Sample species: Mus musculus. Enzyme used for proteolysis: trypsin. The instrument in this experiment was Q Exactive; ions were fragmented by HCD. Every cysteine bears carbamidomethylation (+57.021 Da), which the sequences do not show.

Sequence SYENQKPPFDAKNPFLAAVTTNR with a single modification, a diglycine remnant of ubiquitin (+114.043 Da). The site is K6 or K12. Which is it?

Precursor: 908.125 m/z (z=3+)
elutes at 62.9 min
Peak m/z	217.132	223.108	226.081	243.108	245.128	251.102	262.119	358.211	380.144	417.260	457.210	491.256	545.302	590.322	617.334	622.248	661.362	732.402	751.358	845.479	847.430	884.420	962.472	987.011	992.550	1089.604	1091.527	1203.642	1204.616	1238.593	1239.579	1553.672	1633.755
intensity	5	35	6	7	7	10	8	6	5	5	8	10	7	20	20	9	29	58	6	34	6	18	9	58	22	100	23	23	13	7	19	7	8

The modification is placed on K12, which gives SYENQKPPFDAK(+114.04)NPFLAAVTTNR. y17++ at 987.011 and b9 at 1091.527 can be matched with the modification on K12, but not with it on K6.

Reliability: confident, 99%
Identified fragments:
y4: 491.256
y5: 590.322
y6: 661.362
y7: 732.402
y8: 845.479
y9: 992.550
y10: 1089.604
y10++: 545.302
y11: 1203.642
y17++: 987.011
b2: 251.102
b3: 380.144
b5: 622.248
b9: 1091.527
b13: 1633.755
b12-H2O++: 751.358
a2: 223.108
int. PF-CO: 217.132
int. NQ: 243.108
int. PF: 245.128
int. PFL: 358.211
int. PPFD: 457.210